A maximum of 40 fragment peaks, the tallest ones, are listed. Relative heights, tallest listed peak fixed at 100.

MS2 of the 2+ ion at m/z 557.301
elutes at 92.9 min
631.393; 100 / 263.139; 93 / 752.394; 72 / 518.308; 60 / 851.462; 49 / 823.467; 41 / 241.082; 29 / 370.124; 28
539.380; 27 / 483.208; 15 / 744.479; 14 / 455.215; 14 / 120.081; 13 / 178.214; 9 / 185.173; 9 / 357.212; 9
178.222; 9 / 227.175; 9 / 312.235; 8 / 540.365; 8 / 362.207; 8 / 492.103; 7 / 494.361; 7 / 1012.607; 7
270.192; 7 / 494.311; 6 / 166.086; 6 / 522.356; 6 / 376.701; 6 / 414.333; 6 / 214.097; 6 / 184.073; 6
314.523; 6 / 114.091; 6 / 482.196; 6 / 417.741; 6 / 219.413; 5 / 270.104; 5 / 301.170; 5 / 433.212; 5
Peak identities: {"F immonium": 120.081, "y1": 166.086, "IL internal": 227.175, "b2": 241.082, "y2": 263.139, "LR internal": 270.192, "y3": 362.207, "b3": 370.124, "b6(2+)": 376.701, "a4": 455.215, "b4": 483.208, "y4": 518.308, "y5": 631.393, "y6": 744.479, "b6": 752.394, "a7": 823.467, "b7": 851.462}
Peptide call: [-17.0265]-QEEILRVPF, firm
PTMs: cyclisation to pyroglutamate on the N-terminus
Bond coverage: 7 of 8
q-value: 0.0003
Protein: Endoplasmic reticulum lectin 1 (ERLEC1, Q96DZ1)
Residues: 280-288
Protein's organism: Homo sapiens
Order not shown by the fragments: Q1-E2

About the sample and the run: Derived from Homo sapiens. Conditions of this sample: extract: HLA-I bound peptides (immunoprecipitation). Note that the peptides were measured with no protease digestion. Instrument = Orbitrap Fusion Lumos; fragmentation = HCD.